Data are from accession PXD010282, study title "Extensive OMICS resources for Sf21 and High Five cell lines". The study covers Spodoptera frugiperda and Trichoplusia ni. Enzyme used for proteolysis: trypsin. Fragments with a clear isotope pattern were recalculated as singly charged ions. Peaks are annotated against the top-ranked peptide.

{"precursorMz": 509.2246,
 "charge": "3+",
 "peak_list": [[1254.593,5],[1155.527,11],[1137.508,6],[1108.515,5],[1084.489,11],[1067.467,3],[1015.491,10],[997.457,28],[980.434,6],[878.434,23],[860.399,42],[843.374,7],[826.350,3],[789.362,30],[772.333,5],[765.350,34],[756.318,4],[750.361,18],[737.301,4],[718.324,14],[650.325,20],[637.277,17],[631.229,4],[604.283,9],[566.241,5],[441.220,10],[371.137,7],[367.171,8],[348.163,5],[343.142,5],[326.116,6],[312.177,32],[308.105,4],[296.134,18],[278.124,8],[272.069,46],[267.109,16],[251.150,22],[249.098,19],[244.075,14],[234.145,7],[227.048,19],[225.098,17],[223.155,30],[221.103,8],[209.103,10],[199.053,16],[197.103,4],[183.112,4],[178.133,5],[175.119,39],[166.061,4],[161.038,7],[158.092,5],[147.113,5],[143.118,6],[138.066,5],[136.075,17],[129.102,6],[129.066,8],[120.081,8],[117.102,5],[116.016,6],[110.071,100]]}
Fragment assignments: y1 = 175.119, y2 = 312.177, y3 = 441.220, y4 = 604.283, y5 = 718.324, y6 = 789.362, y7 = 860.399, y8 = 997.457, y9 = 1084.489, y10 = 1155.527, y11 = 1254.593, b2 = 272.069, b3 = 371.137, b7 = 737.301, y1-NH3 = 158.092, y6-NH3 = 772.333, y7-NH3 = 843.374, y8-NH3 = 980.434, y9-NH3 = 1067.467, y10-H2O = 1137.508, a2 = 244.075, a3 = 343.142, int SH-CO = 197.103, int HA = 209.103, int SH = 225.098, int EH-H2O = 249.098, int EH = 267.109, int ASH-H2O = 278.124, int ASH = 296.134, int ASHA = 367.171, imm(H) = 110.071, imm(Y) = 136.075
Candidate peptides:
* C(cam)Q(-nh3)VASHAANYEHR | probable
Formula: C63H92N22O21S
Calculated mass: 1524.6528 Da
Precursor mass error: -0.5 ppm
Share of listed intensity explained: 63%
Protein match: Replication factor C subunit 3 (LOC118276101, A0A2H1VET7)
Observed mass: 1524.652 Da